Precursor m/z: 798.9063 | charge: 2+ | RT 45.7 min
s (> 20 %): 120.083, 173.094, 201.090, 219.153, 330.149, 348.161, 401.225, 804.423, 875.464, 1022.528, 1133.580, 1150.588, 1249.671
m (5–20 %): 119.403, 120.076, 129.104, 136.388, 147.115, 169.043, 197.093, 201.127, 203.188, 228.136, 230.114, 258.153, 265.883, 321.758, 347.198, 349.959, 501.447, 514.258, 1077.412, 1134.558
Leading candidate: EAFVQFASQEIAEK - 50%; EAFVQFASQELAEK - 50%
Observed mass: 1595.798 Da
What each peak is under the best match: [(120.083, "imm F"), (875.464, "y8"), (1022.528, "y9"), (201.090, "b2"), (348.161, "b3"), (1150.588, "y10"), (330.149, "b3-H2O"), (1249.671, "y11"), (804.423, "y7"), (173.094, "a2"), (228.136, "internal-VQ"), (347.198, "y3"), (129.104, "y1-H2O"), (147.115, "y1")]

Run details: The analysed material came from Homo sapiens. Fragmentation was done with HCD.